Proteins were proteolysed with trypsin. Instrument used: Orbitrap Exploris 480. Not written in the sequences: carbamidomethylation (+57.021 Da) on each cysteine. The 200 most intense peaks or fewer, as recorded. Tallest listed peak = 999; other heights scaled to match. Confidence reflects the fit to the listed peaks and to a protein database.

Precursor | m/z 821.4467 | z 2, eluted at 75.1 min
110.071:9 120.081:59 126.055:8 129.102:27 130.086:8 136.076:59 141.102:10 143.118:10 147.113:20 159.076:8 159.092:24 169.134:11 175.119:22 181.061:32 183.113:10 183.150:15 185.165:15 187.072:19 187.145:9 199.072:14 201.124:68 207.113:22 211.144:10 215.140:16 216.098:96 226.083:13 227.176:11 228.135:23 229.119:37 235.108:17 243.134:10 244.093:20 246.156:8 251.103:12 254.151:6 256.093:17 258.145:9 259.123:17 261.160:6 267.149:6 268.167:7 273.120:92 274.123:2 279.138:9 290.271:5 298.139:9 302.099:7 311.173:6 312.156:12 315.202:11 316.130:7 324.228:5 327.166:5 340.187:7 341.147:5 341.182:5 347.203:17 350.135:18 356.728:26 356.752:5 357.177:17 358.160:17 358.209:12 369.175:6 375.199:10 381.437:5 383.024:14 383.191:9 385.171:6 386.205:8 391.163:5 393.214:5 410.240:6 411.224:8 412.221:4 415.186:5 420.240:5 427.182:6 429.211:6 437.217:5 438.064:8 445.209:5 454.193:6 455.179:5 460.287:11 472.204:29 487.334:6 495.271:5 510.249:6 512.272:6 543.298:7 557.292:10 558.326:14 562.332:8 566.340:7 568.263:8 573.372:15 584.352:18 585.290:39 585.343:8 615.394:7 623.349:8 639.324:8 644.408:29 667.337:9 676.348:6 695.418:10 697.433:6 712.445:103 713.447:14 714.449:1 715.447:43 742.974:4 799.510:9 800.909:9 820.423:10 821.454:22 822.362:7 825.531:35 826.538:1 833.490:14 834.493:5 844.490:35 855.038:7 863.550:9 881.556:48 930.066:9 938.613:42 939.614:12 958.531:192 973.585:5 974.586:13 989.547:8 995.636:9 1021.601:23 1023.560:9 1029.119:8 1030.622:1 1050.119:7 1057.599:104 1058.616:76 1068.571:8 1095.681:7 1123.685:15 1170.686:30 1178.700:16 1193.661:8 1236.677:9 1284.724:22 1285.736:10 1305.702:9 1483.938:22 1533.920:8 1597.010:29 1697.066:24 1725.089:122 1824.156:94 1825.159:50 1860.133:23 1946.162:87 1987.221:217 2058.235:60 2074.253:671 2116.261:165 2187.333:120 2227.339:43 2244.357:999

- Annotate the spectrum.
  175.119 (y1 +R), 246.156 (y2 +A), 347.203 (y3 +T), 460.287 (y4 +L), 573.372 (y5 +L), 644.408 (y6 +A), 715.447 (y7 +A), 844.490 (y8 +E), 958.531 (y9 +N), 1057.599 (y10 +V), 1170.686 (y11 +L), 1284.724 (y12 +N), 229.119 (b2 +DL), 358.160 (b3 +E), 472.204 (b4 +N), 585.290 (b5 +L), 697.433 (y7-H2O), 454.193 (b4-H2O), 455.179 (b4-NH3), 568.263 (b5-NH3), 201.124 (a2), 557.292 (a5), 1285.736 (y12 M+1)

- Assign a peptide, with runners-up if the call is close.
  1. DLENLVNEAALLTAR, very strong, 99%

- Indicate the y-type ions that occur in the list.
  y1, y2, y3, y4, y5, y6, y7, y8, y9, y10, y11 and y12.

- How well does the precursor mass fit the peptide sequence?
  The expected m/z is 821.4440, making the error +3.3 ppm.